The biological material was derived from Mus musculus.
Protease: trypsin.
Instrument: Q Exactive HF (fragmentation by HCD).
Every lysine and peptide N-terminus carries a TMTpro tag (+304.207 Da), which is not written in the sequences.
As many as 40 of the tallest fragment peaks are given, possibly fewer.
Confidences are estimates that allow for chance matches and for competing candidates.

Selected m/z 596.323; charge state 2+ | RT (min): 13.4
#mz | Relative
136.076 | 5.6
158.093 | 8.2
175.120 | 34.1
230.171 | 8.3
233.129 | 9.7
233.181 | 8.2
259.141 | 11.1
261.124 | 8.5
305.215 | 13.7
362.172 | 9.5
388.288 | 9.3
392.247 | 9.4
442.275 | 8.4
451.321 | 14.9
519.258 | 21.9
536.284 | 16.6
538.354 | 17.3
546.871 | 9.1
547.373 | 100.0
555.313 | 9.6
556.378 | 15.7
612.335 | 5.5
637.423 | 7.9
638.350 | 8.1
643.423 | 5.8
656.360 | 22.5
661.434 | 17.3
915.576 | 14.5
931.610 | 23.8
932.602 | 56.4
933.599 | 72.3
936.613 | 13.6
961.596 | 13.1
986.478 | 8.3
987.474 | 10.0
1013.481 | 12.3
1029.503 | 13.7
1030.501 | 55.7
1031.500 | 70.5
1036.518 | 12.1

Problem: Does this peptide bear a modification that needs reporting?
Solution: Nope.

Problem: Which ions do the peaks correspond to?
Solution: 175.120 [y1+]; 536.284 [y4+]; 392.247 [b1+]; 555.313 [b2+]; 656.360 [b3+]; 158.093 [y1-NH3+]; 259.141 [y2-NH3+]; 519.258 [y4-NH3+]; 638.350 [b3-H2O+]; 136.076 [imm. Y]; 305.215 [whole tag]

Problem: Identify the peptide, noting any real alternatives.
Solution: SYTPYTR (prob. 0.95)

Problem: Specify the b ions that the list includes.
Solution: b1, b2 and b3.

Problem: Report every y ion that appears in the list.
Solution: y1 and y4.